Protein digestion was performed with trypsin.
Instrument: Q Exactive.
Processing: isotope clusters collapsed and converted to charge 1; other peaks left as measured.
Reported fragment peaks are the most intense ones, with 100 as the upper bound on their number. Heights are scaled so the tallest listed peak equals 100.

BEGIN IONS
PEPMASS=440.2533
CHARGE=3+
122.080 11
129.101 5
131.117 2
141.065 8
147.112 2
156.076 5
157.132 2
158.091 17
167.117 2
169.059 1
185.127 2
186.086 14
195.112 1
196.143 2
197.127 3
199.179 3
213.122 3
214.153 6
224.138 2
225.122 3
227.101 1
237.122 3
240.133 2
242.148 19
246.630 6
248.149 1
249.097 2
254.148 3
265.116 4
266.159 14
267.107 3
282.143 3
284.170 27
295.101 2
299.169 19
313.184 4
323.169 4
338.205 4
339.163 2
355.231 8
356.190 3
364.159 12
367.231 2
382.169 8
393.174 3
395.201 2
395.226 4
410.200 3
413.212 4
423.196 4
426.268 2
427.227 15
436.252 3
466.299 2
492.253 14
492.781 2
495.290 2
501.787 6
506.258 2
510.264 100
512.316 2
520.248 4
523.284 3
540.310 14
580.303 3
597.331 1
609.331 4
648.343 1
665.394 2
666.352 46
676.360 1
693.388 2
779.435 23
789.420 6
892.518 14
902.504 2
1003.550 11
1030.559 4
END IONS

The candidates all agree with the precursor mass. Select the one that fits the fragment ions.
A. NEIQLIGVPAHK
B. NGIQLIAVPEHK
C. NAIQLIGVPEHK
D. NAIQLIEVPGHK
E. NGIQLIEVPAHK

NAIQLIGVPEHK, listed as C. Matches (b and y ions) = 2 for A, 5 for B, 12 for C, 9 for D and 3 for E.

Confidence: almost certain, 99%
Ion assignments: y1-H2O 129.101, y1 147.112, internal-AI-CO 157.132, a2 158.091, b2-NH3 169.059, internal-AI 185.127, b2 186.086, internal-VP 197.127, internal-IQ-CO 214.153, internal-PE 227.101, internal-IQ 242.148, y4-H2O++ 246.630, internal-EH-H2O 249.097, internal-GVP 254.148, y2-H2O 266.159, internal-EH 267.107, b3-NH3 282.143, y2 284.170, b3 299.169, internal-AIQ 313.184, internal-IQL 355.231, internal-PEH 364.159, internal-IGVP 367.231, y3-H2O 395.201, b4-NH3 410.200, y3 413.212, internal-AIQL 426.268, b4 427.227, y4-H2O 492.253, y9-H2O++ 501.787, y4 510.264, a5 512.316, b5-NH3 523.284, b5 540.310, y5 609.331, y6-H2O 648.343, y6 666.352, b7-NH3 693.388, y7 779.435, y8 892.518, y9-NH3 1003.550